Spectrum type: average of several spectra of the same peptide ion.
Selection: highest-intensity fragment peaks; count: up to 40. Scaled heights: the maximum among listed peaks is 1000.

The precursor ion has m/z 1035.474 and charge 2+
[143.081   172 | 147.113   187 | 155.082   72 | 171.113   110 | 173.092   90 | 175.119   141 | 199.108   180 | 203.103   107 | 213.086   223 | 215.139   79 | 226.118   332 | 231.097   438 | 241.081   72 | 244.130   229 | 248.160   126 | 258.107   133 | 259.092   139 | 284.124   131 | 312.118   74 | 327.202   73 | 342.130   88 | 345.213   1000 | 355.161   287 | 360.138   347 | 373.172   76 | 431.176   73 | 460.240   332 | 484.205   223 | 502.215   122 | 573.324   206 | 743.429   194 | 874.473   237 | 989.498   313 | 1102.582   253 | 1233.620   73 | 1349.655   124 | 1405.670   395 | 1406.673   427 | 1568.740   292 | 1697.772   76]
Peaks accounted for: 147.113 = y1 +K; 248.160 = y2 +T; 345.213 = y3 +P; 460.240 = y4 +D; 573.324 = y5 +L; 743.429 = y7 +GI; 874.473 = y8 +M; 989.498 = y9 +D; 1102.582 = y10 +I; 1233.620 = y11 +M; 1405.670 = y13 +GN[+0.9840]; 1568.740 = y14 +Y; 1697.772 = y15 +E; 143.081 = b2 +AA; 244.130 = b3 +T; 373.172 = b4 +E; 502.215 = b5 +E; 327.202 = y3-H2O; 226.118 = b3-H2O; 355.161 = b4-H2O; 484.205 = b5-H2O; 155.082 = int. AT-H2O; 171.113 = int. GI; 173.092 = int. AT; 199.108 = int. PT; 203.103 = int. TE-CO; 213.086 = int. DP; 231.097 = int. TE; 241.081 = int. EE-H2O; 259.092 = int. EE; 342.130 = int. TEE-H2O; 360.138 = int. TEE; 431.176 = int. ATEE; 1406.673 = y13 M+1
Candidate: AATEEYGN[+0.9840]MIDMGILDPTK (confidence 0.99)
Modifications: deamidation on N8 | Explained intensity: 92% | Bonds covered: 15 of 18 | Protein match: Chaperonin GroEL (groEL, P0A6F5) | Residues: 480-498 | Organism: Escherichia coli

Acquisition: The material is from Escherichia coli. Ion dissociation was performed by HCD.